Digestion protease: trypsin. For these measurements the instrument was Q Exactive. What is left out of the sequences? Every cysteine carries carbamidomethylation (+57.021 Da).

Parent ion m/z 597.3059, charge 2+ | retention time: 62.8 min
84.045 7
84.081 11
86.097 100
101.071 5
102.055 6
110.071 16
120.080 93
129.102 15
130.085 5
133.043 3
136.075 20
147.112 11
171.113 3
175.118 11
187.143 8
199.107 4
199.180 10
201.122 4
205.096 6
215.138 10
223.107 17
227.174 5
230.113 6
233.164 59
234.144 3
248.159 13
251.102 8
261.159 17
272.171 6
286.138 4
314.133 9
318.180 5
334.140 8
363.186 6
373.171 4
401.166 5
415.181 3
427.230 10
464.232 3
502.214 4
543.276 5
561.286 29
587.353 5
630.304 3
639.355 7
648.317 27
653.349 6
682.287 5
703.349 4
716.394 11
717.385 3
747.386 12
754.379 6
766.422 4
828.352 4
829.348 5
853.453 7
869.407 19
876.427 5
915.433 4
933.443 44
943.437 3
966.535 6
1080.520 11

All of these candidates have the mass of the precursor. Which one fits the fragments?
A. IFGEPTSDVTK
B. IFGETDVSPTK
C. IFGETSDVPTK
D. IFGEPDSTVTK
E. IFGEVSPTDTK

E, IFGEVSPTDTK. The b and y ions that match come to 8 for A, 8 for B, 8 for C, 8 for D and 12 for E.

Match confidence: almost certain, 99%
Peak labels: 84.045 (imm E-H2O) | 84.081 (imm K-NH3) | 86.097 (imm L/I) | 102.055 (imm E) | 120.080 (imm F) | 129.102 (y1-H2O+) | 130.085 (y1-NH3+) | 147.112 (y1+) | 171.113 (internal PT-CO) | 199.107 (internal PT) | 205.096 (internal FG) | 233.164 (a2+) | 248.159 (y2+) | 261.159 (b2+) | 286.138 (internal GEV) | 314.133 (internal PTD) | 318.180 (b3+) | 334.140 (internal FGE) | 363.186 (y3+) | 373.171 (internal GEVS) | 401.166 (internal SPTD) | 415.181 (internal PTDT) | 464.232 (y4+) | 543.276 (y5-H2O+) | 561.286 (y5+) | 630.304 (y6-H2O+) | 648.317 (y6+) | 747.386 (y7+) | 876.427 (y8+) | 915.433 (y9-H2O+) | 933.443 (y9+) | 1080.520 (y10+)